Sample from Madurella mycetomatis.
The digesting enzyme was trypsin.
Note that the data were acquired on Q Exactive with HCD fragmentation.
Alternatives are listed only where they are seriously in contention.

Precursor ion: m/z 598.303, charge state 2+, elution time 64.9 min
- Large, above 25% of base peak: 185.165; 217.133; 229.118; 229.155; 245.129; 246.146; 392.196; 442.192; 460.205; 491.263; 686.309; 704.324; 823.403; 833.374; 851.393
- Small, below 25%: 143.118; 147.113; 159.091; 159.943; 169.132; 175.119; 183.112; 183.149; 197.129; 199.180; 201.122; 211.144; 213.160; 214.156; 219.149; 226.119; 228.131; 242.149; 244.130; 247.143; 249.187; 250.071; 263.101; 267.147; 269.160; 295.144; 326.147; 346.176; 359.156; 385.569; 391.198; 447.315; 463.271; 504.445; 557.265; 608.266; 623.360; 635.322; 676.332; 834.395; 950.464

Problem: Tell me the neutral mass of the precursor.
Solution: From (m/z − 1.00728) × 2 we get 1194.591 Da.

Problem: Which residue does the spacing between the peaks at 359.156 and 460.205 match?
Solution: The gap comes to 101.049. The residue that fits is threonine (T), residue mass 101.048.

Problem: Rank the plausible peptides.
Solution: KDDTPFFVLN [99%]

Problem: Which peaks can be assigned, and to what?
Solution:
- int(VL-CO), 185.165
- int(VL), 213.160
- int(PF-CO), 217.133
- int(FV-CO), 219.149
- b2-H2O, 226.119
- y2-NH3, 229.118
- b2, 244.130
- int(PF), 245.129
- y2, 246.146
- int(FV), 247.143
- int(FF), 295.144
- int(TPF), 346.176
- b3, 359.156
- int(PFF), 392.196
- b4-H2O, 442.192
- b4, 460.205
- int(PFFV), 491.263
- b5, 557.265
- a6, 676.332
- b6-H2O, 686.309
- b6, 704.324
- a7, 823.403
- b7-H2O, 833.374
- b7, 851.393
- b8, 950.464

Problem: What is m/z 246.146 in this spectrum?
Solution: m/z 246.146 = y2; the last 2 residues (LN), charge 1+.

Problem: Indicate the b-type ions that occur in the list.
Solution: b2, b3, b4, b5, b6, b7 and b8.

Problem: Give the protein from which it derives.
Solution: Mannose-1-phosphate guanyltransferase (MMYC01_202728, A0A175WDH5), residues 99 to 108.

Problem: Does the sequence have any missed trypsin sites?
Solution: 1 missed: after K1.